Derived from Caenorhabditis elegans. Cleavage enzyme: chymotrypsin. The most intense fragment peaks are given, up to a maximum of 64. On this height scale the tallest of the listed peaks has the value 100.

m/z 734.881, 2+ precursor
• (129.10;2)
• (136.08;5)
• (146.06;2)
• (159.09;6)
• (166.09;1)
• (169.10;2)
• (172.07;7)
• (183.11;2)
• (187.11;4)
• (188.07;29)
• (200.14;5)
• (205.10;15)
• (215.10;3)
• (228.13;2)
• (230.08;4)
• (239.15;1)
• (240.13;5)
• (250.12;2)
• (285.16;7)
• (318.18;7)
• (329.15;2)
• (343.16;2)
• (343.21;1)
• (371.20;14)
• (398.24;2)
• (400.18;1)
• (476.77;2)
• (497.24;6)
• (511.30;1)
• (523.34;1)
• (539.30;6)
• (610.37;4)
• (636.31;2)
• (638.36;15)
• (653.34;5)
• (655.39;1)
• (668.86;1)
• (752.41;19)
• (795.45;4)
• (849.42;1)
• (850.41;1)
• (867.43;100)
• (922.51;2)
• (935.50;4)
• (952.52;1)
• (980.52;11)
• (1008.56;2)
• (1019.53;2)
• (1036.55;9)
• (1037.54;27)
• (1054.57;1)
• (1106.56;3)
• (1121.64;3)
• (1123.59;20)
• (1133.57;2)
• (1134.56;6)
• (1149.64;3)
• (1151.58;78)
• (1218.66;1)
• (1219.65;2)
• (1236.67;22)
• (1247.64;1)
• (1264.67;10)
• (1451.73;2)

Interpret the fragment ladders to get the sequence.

Charge 2+ and m/z 734.881 put the neutral mass of the precursor at 1467.747 Da.

b series, N-terminal end first, starting from the mass of a proton (1.007):
b2 215.10: +214.09 = a gap that fits D + V (order open)
b3 371.20: +156.10 = R
b5 539.30: +168.10 = a gap that fits A + P (order open)
b6 638.36: +99.06 = V
b7 752.41: +114.05 = N
b8 867.43: +115.02 = D
b9 980.52: +113.09 = L/I
b10 1037.54: +57.02 = G
b11 1151.58: +114.04 = N
b12 1264.67: +113.09 = L/I
The gap from the last b ion to the whole peptide (MH+, less water) is 186.07, which corresponds to W

Putting the steps together: [gap 214.09]R[gap 168.10]VNDLGNLW. This is not a full sequence. Leu and Ile weigh the same, so both are written L.

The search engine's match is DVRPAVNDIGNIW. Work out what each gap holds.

214.09 Da is DV, whose residues add up to 214.095.
168.10 Da is PA, whose residues add up to 168.090.
The whole peptide comes to 1467.747 Da, against 1467.747 measured.

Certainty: 99%
Fragment ions:
159.09 → immonium W
169.10 → internal PA
172.07 → internal GN
187.11 → a2
200.14 → internal NI-CO
205.10 → y1
215.10 → b2
228.13 → internal NI
230.08 → internal ND
285.16 → internal AVN
318.18 → y2
329.15 → internal VND
343.16 → internal NDI
343.21 → a3
371.20 → b3
398.24 → internal IGNI
400.18 → internal AVND
497.24 → internal PAVND
511.30 → a5
539.30 → b5
610.37 → a6
638.36 → b6
668.86 → y12-NH3++
752.41 → b7
849.42 → b8-H2O
850.41 → b8-NH3
867.43 → b8
952.52 → a9
980.52 → b9
1019.53 → b10-H2O
1037.54 → b10
1123.59 → a11
1133.57 → b11-H2O
1134.56 → b11-NH3
1151.58 → b11
1236.67 → a12
1247.64 → b12-NH3
1264.67 → b12